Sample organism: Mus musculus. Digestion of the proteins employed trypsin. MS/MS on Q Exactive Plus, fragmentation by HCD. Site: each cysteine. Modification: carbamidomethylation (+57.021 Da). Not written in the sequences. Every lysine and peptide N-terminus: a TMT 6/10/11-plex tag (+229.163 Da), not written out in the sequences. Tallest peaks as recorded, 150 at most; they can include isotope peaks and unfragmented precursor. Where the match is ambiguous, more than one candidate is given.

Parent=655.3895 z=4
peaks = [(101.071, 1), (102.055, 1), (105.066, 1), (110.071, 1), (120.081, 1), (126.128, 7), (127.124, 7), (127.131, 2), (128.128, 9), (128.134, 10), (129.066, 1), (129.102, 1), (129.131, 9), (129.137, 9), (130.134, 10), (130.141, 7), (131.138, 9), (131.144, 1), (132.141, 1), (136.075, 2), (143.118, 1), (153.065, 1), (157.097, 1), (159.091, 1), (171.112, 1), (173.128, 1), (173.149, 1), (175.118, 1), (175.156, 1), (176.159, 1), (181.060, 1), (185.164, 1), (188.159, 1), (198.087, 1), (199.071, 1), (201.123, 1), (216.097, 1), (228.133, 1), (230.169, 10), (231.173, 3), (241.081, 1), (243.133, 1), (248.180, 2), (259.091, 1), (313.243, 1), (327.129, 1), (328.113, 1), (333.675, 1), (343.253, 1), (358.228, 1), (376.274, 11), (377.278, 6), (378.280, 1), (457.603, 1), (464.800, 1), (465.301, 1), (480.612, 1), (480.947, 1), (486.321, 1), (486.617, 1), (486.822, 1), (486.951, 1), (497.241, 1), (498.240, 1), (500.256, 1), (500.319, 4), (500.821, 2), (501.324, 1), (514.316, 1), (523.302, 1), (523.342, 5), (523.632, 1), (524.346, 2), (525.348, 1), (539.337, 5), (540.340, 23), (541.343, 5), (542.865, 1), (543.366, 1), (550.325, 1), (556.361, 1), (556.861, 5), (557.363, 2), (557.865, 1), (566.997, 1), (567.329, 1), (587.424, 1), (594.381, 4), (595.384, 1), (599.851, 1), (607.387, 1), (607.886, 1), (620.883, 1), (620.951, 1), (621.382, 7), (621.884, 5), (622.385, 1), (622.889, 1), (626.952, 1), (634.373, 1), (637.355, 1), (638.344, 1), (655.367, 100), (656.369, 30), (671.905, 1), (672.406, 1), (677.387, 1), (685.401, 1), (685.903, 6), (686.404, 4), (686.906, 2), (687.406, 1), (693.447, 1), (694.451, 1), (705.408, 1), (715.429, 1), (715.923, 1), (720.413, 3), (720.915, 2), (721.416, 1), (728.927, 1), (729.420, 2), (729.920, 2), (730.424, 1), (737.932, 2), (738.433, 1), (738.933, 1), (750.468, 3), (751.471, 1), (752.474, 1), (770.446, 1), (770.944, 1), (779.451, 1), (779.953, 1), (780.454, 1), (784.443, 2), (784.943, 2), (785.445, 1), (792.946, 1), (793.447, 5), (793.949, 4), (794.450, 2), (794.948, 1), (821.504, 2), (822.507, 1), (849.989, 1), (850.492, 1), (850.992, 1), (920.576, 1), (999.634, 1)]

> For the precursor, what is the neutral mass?
Multiplying (m/z − 1.00728) by 4 gives a neutral mass of 2617.529 Da.

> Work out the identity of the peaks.
376.274	y1
230.169	cleaved tag
128.134	reporter ion
130.134	reporter ion
128.128	reporter ion
129.131	reporter ion
129.137	reporter ion
131.138	reporter ion
130.141	reporter ion
127.124	reporter ion
621.382	b8++
126.128	reporter ion
377.278	y1 isotope
685.903	b9++
556.861	b7++
523.342	y2
621.884	b8++ isotope
793.447	b11++
594.381	y3
793.949	b11++ isotope
686.404	b9++ isotope
500.319	b6++
231.173	cleaved tag isotope
720.413	b10-H2O++
750.468	y5
729.420	b10++
794.450	b11++ 2nd isotope
557.363	b7++ isotope
784.443	b11-H2O++
720.915	b10-H2O++ isotope
784.943	b11-H2O++ isotope
729.920	b10++ isotope
127.131	reporter ion
821.504	y6
686.906	b9++ 2nd isotope
500.821	b6++ isotope
524.346	y2 isotope
120.081	imm(F)
102.055	imm(E)
622.385	b8++ 2nd isotope
595.384	y3 isotope
216.097	int SQ
228.133	int VQ
751.471	y5 isotope
101.071	imm(Q)
850.492	b12++ isotope
849.989	b12++
822.507	y6 isotope
785.445	b11-H2O++ 2nd isotope
693.447	y4
557.865	b7++ 2nd isotope
721.416	b10-H2O++ 2nd isotope
131.144	reporter ion
378.280	y1 2nd isotope
129.102	int GV-CO
730.424	b10++ 2nd isotope
132.141	reporter ion isotope
687.406	b9++ 3rd isotope
198.087	int SQ-H2O
171.112	int VA
501.324	b6++ 2nd isotope
464.800	b5++
794.948	b11++ 3rd isotope
129.066	int GA
241.081	int EE-H2O
259.091	int EE
143.118	int VA-CO
622.889	b8++ 3rd isotope
243.133	int LE
850.992	b12++ 2nd isotope
694.451	y4 isotope
920.576	y7
465.301	b5++ isotope
999.634	b6
677.387	b9-NH3++
525.348	y2 2nd isotope
157.097	int GV
587.424	b1
752.474	y5 2nd isotope

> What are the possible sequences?
#1 KVQGGALEESQLVAGVAFK (99%)

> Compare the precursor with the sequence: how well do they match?
The error is -4.7 ppm, given a calculated m/z of 655.3926.

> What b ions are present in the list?
b1, b5, b6, b7, b8, b9, b10, b11 and b12.